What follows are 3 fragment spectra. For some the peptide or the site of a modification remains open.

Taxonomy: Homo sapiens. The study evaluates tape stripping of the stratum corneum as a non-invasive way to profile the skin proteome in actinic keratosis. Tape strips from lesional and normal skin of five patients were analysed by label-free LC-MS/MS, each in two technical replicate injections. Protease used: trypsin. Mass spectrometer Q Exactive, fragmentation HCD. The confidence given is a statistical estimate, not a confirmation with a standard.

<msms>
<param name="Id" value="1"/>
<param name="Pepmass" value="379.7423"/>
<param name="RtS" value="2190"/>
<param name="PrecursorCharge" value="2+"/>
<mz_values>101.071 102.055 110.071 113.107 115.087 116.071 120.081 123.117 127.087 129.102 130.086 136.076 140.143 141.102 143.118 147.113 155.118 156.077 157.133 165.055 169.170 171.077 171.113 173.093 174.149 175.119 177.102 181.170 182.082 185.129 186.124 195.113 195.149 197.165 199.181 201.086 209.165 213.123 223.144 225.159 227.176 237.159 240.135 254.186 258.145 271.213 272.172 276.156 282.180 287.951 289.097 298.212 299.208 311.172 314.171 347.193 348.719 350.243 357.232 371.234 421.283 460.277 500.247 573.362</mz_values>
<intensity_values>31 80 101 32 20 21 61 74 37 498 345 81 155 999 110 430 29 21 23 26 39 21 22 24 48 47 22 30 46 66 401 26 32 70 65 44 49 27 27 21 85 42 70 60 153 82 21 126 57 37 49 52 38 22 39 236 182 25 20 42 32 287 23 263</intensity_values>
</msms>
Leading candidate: KAVLAEK, probability 75%
Annotation: 102.055 (immonium E), 129.102 (y1-H2O+), 130.086 (y1-NH3+), 147.113 (y1+), 258.145 (y2-H2O+), 271.213 (a3+), 276.156 (y2+), 282.180 (b3-NH3+), 299.208 (b3+), 314.171 (int(LAE)), 347.193 (y3+), 460.277 (y4+)

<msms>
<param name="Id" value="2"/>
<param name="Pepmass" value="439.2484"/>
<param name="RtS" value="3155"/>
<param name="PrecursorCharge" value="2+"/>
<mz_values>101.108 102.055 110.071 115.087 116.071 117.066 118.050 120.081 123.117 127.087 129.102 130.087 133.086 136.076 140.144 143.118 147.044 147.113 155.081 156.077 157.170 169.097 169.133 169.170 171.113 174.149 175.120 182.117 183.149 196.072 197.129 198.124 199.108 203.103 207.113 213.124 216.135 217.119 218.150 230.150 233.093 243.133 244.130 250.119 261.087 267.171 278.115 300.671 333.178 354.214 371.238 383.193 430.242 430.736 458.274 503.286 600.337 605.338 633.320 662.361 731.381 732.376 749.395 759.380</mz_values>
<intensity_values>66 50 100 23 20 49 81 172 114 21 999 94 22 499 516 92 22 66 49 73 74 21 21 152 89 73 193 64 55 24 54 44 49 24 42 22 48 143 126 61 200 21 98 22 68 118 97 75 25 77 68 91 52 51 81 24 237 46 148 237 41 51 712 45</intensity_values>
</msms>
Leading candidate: KSGFSPVR, probability 95%
Chemical formula: C39H64N12O11
Bond coverage: 6 of 7
From protein: Protein-glutamine gamma-glutamyltransferase E (TGM3, Q08188)
Annotation: 101.108 (a1+), 120.081 (immonium F), 175.120 (y1+), 198.124 (b2-H2O+), 199.108 (b2-NH3+), 216.135 (b2+), 354.214 (y3-NH3+), 371.238 (y3+), 430.242 (precursor-H2O++), 430.736 (precursor-NH3++), 458.274 (y4+), 605.338 (y5+), 662.361 (y6+), 731.381 (y7-H2O+), 732.376 (y7-NH3+), 749.395 (y7+)

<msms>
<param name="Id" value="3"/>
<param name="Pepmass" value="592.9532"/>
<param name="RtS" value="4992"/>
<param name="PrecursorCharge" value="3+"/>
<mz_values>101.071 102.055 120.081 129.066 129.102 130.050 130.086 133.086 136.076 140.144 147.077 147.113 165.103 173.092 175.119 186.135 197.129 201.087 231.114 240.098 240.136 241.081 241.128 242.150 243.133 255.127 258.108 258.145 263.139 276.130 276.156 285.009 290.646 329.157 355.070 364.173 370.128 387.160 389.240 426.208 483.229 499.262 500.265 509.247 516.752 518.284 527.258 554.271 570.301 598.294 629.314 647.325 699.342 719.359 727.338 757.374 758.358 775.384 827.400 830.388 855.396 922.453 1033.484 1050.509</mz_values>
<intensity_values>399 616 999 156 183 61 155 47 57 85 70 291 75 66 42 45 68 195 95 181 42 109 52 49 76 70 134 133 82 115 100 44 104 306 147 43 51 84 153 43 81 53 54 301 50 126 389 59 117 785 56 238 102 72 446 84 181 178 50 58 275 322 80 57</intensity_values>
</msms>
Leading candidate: no peptide assigned